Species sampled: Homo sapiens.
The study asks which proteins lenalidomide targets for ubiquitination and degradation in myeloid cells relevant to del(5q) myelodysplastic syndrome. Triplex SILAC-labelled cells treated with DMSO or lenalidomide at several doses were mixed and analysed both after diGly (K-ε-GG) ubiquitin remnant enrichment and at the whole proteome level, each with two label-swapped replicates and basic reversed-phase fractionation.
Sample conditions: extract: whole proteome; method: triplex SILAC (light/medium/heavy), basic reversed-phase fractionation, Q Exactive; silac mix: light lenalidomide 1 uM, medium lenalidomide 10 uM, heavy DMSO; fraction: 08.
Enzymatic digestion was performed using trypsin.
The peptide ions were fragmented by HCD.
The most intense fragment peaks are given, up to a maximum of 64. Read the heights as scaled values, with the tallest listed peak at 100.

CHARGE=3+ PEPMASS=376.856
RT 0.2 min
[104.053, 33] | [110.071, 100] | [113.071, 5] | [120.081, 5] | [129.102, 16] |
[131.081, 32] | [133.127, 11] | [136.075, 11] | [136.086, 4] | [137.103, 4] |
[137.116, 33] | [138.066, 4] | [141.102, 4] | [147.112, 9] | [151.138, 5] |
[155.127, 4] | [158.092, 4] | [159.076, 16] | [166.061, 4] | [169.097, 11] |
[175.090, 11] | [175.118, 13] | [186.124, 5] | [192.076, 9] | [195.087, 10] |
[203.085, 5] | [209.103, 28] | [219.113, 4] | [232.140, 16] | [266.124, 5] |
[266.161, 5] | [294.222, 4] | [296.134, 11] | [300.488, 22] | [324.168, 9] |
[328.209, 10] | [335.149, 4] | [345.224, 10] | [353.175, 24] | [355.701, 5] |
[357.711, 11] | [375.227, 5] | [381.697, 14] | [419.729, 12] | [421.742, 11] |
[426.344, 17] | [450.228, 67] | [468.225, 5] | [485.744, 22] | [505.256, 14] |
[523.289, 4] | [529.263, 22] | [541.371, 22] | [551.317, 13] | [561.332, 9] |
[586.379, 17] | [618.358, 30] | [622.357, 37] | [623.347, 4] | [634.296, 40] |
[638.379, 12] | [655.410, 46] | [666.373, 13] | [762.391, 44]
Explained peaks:
110.071 → Imm-H
131.081 → a2
158.092 → y1-NH3
159.076 → b2
175.118 → y1
209.103 → int(AH)
232.140 → y2
266.161 → int(HK)
296.134 → int(SAH)
300.488 → y7 3+
324.168 → y8 3+
345.224 → y3
353.175 → y9 3+
381.697 → y6 2+
450.228 → y7 2+
485.744 → y8 2+
505.256 → y4
529.263 → y9 2+
634.296 → y5
762.391 → y6
Interpretation: ASAHKEC(cam)LGR
Chance of being right: 99%
PTMs: carbamidomethylation on C7
Explained intensity: 50%
Backbone bonds with an ion: 9 of 9
Source protein: Proto-oncogene vav (VAV1, P15498)
Position in protein: 551-560
Species: Homo sapiens
Precursor neutral mass: 1127.546 Da